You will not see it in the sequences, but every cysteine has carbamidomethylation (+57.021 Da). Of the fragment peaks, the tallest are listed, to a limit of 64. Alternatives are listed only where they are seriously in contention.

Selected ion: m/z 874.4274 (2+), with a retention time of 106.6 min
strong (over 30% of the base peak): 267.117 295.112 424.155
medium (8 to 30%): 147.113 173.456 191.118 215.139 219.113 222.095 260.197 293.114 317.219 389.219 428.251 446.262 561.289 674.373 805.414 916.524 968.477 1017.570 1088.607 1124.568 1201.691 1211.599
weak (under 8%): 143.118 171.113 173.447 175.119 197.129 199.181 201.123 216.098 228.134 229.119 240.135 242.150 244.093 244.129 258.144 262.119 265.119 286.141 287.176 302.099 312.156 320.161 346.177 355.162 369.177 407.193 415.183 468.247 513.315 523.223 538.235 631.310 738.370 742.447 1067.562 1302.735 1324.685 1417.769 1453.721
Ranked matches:
#1 MYEISGVYMLDEGLK: fairly high, 90%
Elemental formula: C78H122N16O25S2
Theoretical neutral mass: 1746.8208 Da
Precursor error: +11.1 ppm
Matched intensity: 61%
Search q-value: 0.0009
Species: Fusobacterium nucleatum
Neutral mass: 1746.840 Da
Residues the ladder does not order: M1-Y2, G6-V7
Matched peaks: 143.118 (int GL-CO) | 147.113 (y1) | 171.113 (int GL) | 201.123 (int IS) | 229.119 (int LD) | 240.135 (int ISG-H2O) | 244.129 (int SGV) | 258.144 (int ISG) | 260.197 (y2) | 265.119 (int YE-CO) | 267.117 (a2) | 293.114 (int YE) | 295.112 (b2) | 302.099 (int DEG) | 317.219 (y3) | 320.161 (int GVY) | 407.193 (int SGVY) | 415.183 (int LDEG) | 424.155 (b3) | 428.251 (y4-H2O) | 446.262 (y4) | 523.223 (int YMLD) | 561.289 (y5) | 674.373 (y6) | 805.414 (y7) | 968.477 (y8) | 1124.568 (y10) | 1211.599 (y11) | 1324.685 (y12) | 1453.721 (y13)

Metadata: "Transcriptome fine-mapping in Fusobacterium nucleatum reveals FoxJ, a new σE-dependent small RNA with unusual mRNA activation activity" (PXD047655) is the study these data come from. This sample is of Fusobacterium nucleatum subsp. nucleatum ATCC 23726 origin. Recorded for this sample: strain: ATCC 23726; material: cells; genome: NZ_CP028109.1. Enzyme used for proteolysis: trypsin. These are HCD spectra acquired on Orbitrap Fusion.